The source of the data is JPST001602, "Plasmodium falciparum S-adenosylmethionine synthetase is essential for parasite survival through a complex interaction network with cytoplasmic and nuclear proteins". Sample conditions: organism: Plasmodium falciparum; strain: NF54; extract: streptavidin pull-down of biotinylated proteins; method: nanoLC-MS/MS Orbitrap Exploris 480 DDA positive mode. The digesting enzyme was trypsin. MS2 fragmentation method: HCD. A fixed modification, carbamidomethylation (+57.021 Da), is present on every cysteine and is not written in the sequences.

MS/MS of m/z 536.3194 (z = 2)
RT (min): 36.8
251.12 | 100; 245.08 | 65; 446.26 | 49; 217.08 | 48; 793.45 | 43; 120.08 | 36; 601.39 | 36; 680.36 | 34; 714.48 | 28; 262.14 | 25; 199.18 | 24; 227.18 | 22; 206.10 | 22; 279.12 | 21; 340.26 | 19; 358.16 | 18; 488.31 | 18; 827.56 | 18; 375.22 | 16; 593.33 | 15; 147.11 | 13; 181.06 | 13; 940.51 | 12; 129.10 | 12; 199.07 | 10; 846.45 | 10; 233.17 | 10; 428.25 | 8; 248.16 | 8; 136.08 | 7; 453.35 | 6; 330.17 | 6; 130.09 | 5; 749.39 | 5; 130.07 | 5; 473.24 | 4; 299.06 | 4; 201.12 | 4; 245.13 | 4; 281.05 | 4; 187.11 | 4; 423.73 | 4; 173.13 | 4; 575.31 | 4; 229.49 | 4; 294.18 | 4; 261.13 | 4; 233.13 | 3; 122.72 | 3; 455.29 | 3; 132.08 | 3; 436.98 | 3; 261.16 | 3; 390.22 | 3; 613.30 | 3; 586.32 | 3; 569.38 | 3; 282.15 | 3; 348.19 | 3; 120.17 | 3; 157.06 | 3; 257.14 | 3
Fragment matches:
147.11 → y1 +K
262.14 → y2 +D
375.22 → y3 +I
488.31 → y4 +L
601.39 → y5 +L
714.48 → y6 +I
827.56 → y7 +L
245.08 → b2 +DE
358.16 → b3 +L
129.10 → y1-H2O
130.09 → y1-NH3
217.08 → a2
340.26 → internal-LIL
453.35 → internal-LILL
455.29 → internal-LLID
Sequences that fit:
- DELILLIDK | very strong
Formula: C49H86N10O16
Theoretical neutral mass: 1070.6223 Da
Precursor mass error: +1.8 ppm
Backbone bonds with an ion: 7 of 8
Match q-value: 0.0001
Precursor neutral mass: 1070.624 Da
Residues whose order the peaks leave open: D1-E2
Probably mixed in: MFLSFPTTK [z=2] - y2 248.16, b2 279.12, y4 446.26, y5 593.33, y6 680.36, y7 793.45, y8 940.51